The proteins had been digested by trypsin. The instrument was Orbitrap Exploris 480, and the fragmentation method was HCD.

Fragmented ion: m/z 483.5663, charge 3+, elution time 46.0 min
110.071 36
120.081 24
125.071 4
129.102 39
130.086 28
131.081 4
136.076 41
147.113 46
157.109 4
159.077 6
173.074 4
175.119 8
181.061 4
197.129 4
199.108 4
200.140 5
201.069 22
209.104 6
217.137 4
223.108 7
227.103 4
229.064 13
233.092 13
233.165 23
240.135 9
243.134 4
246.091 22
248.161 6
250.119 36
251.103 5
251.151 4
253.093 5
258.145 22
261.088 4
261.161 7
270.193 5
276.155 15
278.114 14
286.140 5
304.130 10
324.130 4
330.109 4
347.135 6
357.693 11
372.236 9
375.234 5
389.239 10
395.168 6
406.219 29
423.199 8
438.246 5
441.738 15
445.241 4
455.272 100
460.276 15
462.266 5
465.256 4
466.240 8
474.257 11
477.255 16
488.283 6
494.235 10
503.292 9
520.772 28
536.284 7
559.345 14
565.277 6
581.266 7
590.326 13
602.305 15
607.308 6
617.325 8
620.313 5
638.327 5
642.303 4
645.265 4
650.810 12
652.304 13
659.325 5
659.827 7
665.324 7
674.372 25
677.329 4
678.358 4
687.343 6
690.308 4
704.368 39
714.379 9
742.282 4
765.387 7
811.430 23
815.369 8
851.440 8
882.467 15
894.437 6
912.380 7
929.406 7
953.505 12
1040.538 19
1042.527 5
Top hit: MNYSAAHDVALEK
Reliability: 0.99
Formula: C62H97N17O21S
Calculated monoisotopic mass: 1447.6766 Da
Precursor mass error: +0.3 ppm
Cleavages seen: 12 of 12
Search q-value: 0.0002
Measured neutral mass: 1447.677 Da
Stretches of unproven order: none
Labelled peaks:
m/z 147.11: y(1)
m/z 136.08: immonium Y
m/z 129.10: y(1)-H2O
m/z 110.07: immonium H
m/z 406.22: y(7)²⁺
m/z 130.09: y(1)-NH3
m/z 520.77: y(10)²⁺
m/z 674.37: y(6)
m/z 811.43: y(7)
m/z 258.15: y(2)-H2O
m/z 246.09: b(2)
m/z 1040.54: y(10)
m/z 477.26: y(9)²⁺
m/z 441.74: y(8)²⁺
m/z 882.47: y(8)
m/z 276.16: y(2)
m/z 602.31: y(11)²⁺
m/z 460.28: y(4)
m/z 559.35: y(5)
m/z 229.06: b(2)-NH3
m/z 650.81: y(12)-NH3²⁺
m/z 953.51: y(9)
m/z 389.24: y(3)
m/z 423.20: internal AHDV
m/z 659.83: y(12)²⁺ isotope
m/z 395.17: internal AAHD
m/z 286.14: internal DVA
m/z 659.33: y(12)²⁺
m/z 324.13: internal AHD